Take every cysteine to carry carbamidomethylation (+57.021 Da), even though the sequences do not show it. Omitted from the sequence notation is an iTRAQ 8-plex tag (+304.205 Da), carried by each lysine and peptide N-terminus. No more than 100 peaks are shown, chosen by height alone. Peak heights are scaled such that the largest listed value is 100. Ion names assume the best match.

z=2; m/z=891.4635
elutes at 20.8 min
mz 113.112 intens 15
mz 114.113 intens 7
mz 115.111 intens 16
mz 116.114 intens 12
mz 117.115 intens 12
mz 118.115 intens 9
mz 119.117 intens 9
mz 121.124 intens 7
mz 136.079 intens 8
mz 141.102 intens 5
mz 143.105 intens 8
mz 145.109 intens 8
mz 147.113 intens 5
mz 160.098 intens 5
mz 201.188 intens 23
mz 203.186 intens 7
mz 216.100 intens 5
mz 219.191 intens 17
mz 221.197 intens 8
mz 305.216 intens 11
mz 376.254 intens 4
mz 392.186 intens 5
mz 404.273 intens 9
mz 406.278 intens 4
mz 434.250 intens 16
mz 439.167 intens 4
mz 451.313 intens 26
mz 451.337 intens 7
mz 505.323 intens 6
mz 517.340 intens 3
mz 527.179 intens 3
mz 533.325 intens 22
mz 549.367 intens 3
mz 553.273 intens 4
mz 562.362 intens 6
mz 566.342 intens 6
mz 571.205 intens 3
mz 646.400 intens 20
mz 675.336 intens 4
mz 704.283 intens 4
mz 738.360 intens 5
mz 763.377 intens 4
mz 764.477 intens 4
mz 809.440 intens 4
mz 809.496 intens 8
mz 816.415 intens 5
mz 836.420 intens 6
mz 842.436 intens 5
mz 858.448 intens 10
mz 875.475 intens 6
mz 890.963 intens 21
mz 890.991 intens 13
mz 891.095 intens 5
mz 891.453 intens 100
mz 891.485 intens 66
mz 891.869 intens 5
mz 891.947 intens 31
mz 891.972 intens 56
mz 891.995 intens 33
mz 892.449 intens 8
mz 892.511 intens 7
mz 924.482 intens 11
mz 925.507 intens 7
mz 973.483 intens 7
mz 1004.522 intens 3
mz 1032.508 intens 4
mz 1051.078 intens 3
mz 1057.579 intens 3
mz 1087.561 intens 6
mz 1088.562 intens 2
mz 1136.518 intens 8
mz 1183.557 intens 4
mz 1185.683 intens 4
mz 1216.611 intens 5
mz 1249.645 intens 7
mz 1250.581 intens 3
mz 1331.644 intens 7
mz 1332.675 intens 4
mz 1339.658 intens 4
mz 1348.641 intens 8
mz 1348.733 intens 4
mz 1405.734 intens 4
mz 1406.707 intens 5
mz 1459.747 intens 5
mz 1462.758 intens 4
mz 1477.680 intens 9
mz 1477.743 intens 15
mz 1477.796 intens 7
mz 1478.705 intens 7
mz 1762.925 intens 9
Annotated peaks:
451.313,y1
533.325,b2
646.400,b3
434.250,b1
115.111,reporter
113.112,reporter
116.114,reporter
117.115,reporter
924.482,b5
858.448,y4
118.115,reporter
119.117,reporter
1136.518,y6
136.079,immonium Y
1249.645,y7
1331.644,b8
114.113,reporter
973.483,y5
1087.561,b6
505.323,a2
566.342,y2
1216.611,b7
571.205,int YDYE
1088.562,b6 isotope
Top hit: EVLYDYEDK
P(correct): 0.99
Modified residues: only the fixed ones | Calculated monoisotopic mass: 1780.9345 Da | From protein: Serine hydroxymethyltransferase (Ahy_Scaffold1g107467, A0A444WW04) | Taxon: Arachis hypogaea | Neutral mass: 1780.912 Da | Order not shown by the fragments: none

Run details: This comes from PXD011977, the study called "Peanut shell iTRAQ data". Sample organism: Arachis hypogaea. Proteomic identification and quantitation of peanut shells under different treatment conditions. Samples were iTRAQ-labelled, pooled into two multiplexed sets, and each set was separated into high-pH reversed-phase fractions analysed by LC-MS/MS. Digested with trypsin. Tandem mass spectra were obtained on TripleTOF 5600.